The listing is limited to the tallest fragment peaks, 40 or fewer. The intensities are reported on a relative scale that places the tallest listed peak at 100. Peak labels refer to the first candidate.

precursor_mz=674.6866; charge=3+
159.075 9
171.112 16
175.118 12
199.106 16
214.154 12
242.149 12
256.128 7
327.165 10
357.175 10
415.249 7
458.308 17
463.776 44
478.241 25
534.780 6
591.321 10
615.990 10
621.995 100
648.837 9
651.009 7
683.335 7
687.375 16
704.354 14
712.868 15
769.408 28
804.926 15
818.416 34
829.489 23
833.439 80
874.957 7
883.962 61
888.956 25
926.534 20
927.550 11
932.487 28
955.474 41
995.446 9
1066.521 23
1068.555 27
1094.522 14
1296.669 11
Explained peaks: 159.08 (b2); 171.11 (internal-PT-28); 175.12 (y1); 199.11 (internal-PT); 214.15 (internal-LQ-28); 242.15 (internal-LQ); 256.13 (b3); 327.17 (internal-PTGA); 357.18 (b4); 458.31 (y4); 478.24 (y8^2+); 534.78 (y9^2+); 591.32 (y10^2+); 622.00 (y17^3+); 648.84 (y11^2+); 687.38 (y6); 704.35 (y12-17^2+); 712.87 (y12^2+); 769.41 (y13^2+); 804.93 (y14^2+); 818.42 (y7); 833.44 (y15^2+); 874.96 (y16-18^2+); 883.96 (y16^2+); 888.96 (b17^2+); 932.49 (y17^2+); 955.47 (y8); 1068.56 (y9); 1296.67 (y11)
Proposed sequence: ASPTGALQDILHMNDVLAR
Confidence: 99%
Mods: none
Elemental formula: C86H144N26O28S
Theoretical neutral mass: 2021.0364 Da
Matched intensity: 79%
Observed mass: 2021.038 Da
Termini: one end was not made by the enzyme

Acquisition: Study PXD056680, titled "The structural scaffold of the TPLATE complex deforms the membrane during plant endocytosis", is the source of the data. Organism of origin: Arabidopsis thaliana. The study determines the structure and flexibility of the plant TPLATE endocytic complex by integrative structural approaches including crosslinking mass spectrometry. Protein digestion was performed with trypsin.